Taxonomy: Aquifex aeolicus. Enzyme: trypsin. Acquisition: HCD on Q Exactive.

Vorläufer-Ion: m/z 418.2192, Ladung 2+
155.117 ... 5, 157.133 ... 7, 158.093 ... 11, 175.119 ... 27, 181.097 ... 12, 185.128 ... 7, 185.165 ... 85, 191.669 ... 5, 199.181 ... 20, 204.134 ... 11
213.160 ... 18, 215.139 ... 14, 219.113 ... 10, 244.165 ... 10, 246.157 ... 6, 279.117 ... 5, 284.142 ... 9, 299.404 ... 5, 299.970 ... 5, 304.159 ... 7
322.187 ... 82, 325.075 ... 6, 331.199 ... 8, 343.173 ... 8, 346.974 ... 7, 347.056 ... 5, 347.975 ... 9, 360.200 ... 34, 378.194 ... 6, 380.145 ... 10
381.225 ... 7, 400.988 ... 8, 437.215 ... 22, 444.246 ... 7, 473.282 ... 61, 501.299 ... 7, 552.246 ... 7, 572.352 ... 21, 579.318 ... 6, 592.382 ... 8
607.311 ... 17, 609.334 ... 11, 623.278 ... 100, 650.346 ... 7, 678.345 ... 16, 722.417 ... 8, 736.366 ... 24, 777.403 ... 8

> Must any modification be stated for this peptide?
No, none.

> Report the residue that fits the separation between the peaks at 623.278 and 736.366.
Gap: 113.088 | Match: leucine or isoleucine (L/I) | Residue mass: 113.084

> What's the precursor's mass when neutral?
The value is 834.424 Da, the product of (m/z − 1.00728) and 2.

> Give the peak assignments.
y1 +R (175.119), y2 +F (322.187), y3 +D (437.215), y4 +D (552.246), y5 +A (623.278), y6 +I (736.366), b2 +VI (213.160), y1-NH3 (158.093), a2 (185.165), IA-CO internal (157.133), IA internal (185.128)

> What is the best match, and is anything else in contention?
VIADDFR
Conf.: secure, 99%